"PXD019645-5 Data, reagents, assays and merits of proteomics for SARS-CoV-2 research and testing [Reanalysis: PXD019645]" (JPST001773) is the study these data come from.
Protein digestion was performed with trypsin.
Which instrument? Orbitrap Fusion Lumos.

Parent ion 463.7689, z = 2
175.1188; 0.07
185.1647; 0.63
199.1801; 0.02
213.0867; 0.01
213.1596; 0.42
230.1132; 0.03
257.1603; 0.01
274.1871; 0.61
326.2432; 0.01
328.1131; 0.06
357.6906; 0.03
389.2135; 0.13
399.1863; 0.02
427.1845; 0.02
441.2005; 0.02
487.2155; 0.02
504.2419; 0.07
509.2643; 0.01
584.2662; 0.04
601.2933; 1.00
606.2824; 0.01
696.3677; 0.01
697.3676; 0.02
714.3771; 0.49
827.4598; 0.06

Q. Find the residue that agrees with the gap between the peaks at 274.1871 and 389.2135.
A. Spacing 115.0264 -> aspartate (D), residue mass 115.0269.

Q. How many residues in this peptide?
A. The peptide is 8 residues long.

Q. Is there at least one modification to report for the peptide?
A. No, nothing to report.

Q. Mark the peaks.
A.
175.1188	y1+ +R
274.1871	y2+ +V
389.2135	y3+ +D
504.2419	y4+ +D
601.2933	y5+ +P
714.3771	y6+ +L
357.6906	y6++
827.4598	y7+ +I
213.1596	b2+ +VI
326.2432	b3+ +L
257.1603	y2-NH3+
487.2155	y4-NH3+
584.2662	y5-NH3+
696.3677	y6-H2O+
185.1647	a2+
213.0867	internal PD
328.1131	internal PDD
427.1845	internal PDDV
441.2005	internal LPDD

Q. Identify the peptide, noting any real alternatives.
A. VILPDDVR
Confidence in the match: 99%
Other possibilities: none close

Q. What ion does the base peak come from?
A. You are looking at y5+ at m/z 601.2933, which corresponds to the last 5 residues (PDDVR), charge 1+.